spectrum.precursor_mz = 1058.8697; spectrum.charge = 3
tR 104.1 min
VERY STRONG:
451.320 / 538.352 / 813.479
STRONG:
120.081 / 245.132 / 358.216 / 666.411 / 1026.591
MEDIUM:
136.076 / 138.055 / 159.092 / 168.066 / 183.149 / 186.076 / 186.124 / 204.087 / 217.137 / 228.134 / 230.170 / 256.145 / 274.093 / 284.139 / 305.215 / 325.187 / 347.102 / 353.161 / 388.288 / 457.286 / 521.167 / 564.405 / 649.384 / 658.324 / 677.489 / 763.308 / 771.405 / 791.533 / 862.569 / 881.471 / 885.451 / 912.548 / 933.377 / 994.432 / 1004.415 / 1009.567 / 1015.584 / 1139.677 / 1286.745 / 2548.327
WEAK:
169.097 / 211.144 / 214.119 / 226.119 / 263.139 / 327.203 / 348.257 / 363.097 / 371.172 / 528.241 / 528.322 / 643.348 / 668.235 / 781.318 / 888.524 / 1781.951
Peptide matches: {"MLIVADGANPWSISSC[Carbamidomethyl]DAFLNVFQSK[TMTpro]": "99%"}
Chemical formula: C136[13C]7H221N33[15N]2O42S2; Precursor mass error: +0.7 ppm; Share of listed intensity explained: 71%; Bond coverage: 15 of 25; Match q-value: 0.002; Protein's organism: Rattus norvegicus; Stretches of unproven order: M1-L2, G7-A8, P10-A18
Fragment assignments: y4 813.48, y2 538.35, y1 451.32, y3 666.41, b2 245.13, Imm-F 120.08, y6 1026.59, b3 358.22, y5 912.55, a2 217.14, b9 885.45, y7 1139.68, b8 771.41, cleaved tag 305.22, y3-NH3 649.38, int. LN 228.13, b4 457.29, int. PW-CO 256.15, int. NV-CO 186.12, int. PWS-H2O 353.16, int. C[Carbamidomethyl]DA 347.10, y8 1286.75, Imm-W 159.09, int. PWSISS 658.32, int. PW 284.14, y6-NH3 1009.57, int. SC[Carbamidomethyl]D 363.10, int. LNV 327.20, b5 528.32, b6 643.35, int. PWS 371.17, int. NV 214.12

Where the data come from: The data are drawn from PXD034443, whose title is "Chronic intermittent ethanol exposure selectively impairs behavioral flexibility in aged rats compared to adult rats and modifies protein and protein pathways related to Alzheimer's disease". This one is from Rattus norvegicus. Sample conditions: material: hippocampus; time: young adult (8 weeks old at start); tmt mix: ethanol gavage and water gavage rats; fraction: 12. Digestion enzyme: trypsin. Analysis was carried out on Q Exactive HF.